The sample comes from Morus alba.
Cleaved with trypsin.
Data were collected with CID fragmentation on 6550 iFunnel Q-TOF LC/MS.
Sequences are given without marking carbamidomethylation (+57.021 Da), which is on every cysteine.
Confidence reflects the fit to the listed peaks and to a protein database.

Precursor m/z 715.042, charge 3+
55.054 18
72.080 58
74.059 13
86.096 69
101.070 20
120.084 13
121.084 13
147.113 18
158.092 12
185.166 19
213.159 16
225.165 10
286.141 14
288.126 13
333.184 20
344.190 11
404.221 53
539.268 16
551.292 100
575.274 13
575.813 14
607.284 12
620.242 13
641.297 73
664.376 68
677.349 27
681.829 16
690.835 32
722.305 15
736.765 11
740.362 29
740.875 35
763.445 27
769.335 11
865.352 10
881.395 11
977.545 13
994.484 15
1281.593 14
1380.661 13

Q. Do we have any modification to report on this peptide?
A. No.

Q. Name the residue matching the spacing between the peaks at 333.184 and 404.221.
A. The gap amounts to 71.037; the matching residue is alanine (A) at residue mass 71.037.

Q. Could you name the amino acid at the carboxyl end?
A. Residue: arginine (R).

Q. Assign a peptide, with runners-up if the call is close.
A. VITDHGEEITADVVLFATGR 0.99

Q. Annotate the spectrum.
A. 551.292: y5, 641.297: b12++, 86.096: imm(L/I), 664.376: y6, 72.080: imm(V), 404.221: y4, 690.835: b13++, 740.362: b14++, 763.445: y7, 333.184: y3, 185.166: a2, 213.159: b2, 681.829: b13-H2O++, 539.268: b10-H2O++, 994.484: b9, 1281.593: b12, 286.141: internal ADV, 1380.661: b13, 74.059: imm(T), 977.545: y9, 158.092: y1-NH3, 881.395: b8

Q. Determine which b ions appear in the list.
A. b2, b8, b9, b12, b13 and b14.